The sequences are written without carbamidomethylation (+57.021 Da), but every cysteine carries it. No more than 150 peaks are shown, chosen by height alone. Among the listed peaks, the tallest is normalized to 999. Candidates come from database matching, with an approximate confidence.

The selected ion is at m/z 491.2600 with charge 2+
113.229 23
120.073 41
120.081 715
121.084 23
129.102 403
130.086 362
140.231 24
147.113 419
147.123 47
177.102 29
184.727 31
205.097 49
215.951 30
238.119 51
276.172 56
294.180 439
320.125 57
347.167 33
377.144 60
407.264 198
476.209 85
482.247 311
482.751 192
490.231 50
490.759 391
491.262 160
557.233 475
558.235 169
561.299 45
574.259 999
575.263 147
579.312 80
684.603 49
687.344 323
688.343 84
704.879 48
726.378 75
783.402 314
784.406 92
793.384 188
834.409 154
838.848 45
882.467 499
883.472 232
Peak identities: 147.113 [y1 +K], 294.180 [y2 +F], 407.264 [y3 +I], 579.312 [y5 +GD], 726.378 [y6 +F], 783.402 [y7 +G], 882.467 [y8 +V], 129.102 [y1-H2O], 130.086 [y1-NH3], 276.172 [y2-H2O], 561.299 [y5-H2O], 238.119 [b3-H2O], 557.233 [b6-H2O], 482.247 [p-H2O(2+)], 177.102 [int. GF-CO], 205.097 [int. GF], 320.125 [int. FGD], 377.144 [int. GFGD], 120.081 [immonium F], 121.084 [immonium F M+1], 482.751 [p-H2O(2+) M+1], 558.235 [b6-H2O M+1], 784.406 [y7 M+1], 883.472 [y8 M+1]
Best hit: (+42.01)-GVGFGDIFK [good, 90%]
Mods: acetylation on the N-terminus
Elemental formula: C47H68N10O13
Calculated monoisotopic mass: 980.4967 Da
Precursor mass error: +8.9 ppm
Bond coverage: 7 of 8
Stretches of unproven order: G5-D6

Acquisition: Sample: Homo sapiens. Proteolysis was carried out with trypsin. The data were collected using HCD fragmentation.